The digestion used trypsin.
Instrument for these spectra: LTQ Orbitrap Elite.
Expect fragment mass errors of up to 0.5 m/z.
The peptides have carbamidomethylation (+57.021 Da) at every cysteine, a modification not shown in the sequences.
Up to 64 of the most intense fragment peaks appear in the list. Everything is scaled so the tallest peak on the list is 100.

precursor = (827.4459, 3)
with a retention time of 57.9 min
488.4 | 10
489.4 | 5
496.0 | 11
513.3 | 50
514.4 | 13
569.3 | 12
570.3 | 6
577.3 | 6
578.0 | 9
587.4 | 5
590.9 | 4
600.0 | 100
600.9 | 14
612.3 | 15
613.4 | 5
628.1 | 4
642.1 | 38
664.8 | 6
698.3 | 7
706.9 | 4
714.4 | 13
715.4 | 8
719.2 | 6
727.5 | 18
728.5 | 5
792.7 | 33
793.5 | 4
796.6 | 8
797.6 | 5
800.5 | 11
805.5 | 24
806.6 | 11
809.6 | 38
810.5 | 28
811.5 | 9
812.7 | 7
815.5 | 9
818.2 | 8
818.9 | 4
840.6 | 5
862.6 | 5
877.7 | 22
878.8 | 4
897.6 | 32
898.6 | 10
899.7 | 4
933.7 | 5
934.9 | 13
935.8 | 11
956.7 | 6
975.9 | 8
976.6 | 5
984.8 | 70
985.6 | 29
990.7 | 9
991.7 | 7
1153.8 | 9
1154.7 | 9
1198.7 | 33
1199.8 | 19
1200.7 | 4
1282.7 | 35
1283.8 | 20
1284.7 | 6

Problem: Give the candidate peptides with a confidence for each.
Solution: RPTLTPPVAGYEPGFGLDVPQLR (0.99)

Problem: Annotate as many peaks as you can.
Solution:
513.3: y4
612.3: y5
727.5: y6
840.6: y7
897.6: y8
1198.7: y11
600.0: y11^2
956.7: y18^2
862.6: b8
933.7: b9
990.7: b10
496.0: b10^2
577.3: b11^2
1282.7: b12
642.1: b12^2
792.7: b15^2
877.7: b17^2
934.9: b18^2
984.8: b19^2
590.9: y11-H2O^2
514.4: y4 13C
613.4: y5 13C
728.5: y6 13C
898.6: y8 13C
1199.8: y11 13C
1283.8: b12 13C

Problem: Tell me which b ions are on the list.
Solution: b8, b9, b10, b11, b12, b15, b17, b18 and b19.

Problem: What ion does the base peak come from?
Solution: m/z 600.0, ion y11^2, the last 11 residues (PGFGLDVPQLR), charge 2+.

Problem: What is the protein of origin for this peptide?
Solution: Uncharacterized protein (Tb10.389.1710, Q389D7), residues 126 to 148.

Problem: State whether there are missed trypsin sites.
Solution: There are none.